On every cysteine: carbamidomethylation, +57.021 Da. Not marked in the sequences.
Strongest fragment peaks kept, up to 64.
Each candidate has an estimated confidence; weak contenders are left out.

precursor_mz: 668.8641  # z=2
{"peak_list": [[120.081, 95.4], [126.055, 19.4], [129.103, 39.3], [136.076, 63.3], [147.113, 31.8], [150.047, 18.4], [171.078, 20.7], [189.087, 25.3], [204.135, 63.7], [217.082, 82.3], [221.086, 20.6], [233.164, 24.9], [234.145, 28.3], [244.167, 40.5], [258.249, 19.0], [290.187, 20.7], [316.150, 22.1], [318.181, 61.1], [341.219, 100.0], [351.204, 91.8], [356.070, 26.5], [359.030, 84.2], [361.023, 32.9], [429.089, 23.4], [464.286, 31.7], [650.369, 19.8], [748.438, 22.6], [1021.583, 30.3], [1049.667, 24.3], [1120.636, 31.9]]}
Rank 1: SEVSSVFIFPPK (very strong, 99%)
Modifications: none
Molecular formula: C64H97N13O18
Theoretical neutral mass: 1335.7075 Da
Bonds covered: 6 of 11
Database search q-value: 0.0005
Neutral mass: 1335.714 Da
Explained peaks:
mz,ion
147.113,y1 +K
244.167,y2 +P
341.219,y3 +P
748.438,y6 +FIF
1021.583,y9 +SSV
1120.636,y10 +V
217.082,b2 +SE
316.150,b3 +V
129.103,y1-H2O
189.087,a2
120.081,immonium F

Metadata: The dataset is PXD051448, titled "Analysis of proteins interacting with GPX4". Material from Homo sapiens was analysed. Recorded for this sample: strain: A375; material: cell lysate; genotype: overexpression of Flag-GPX4; extract: anti-Flag immunoprecipitation. Digestion of the proteins employed trypsin. Mass spectrometer: LTQ Orbitrap. Fragmentation method: HCD.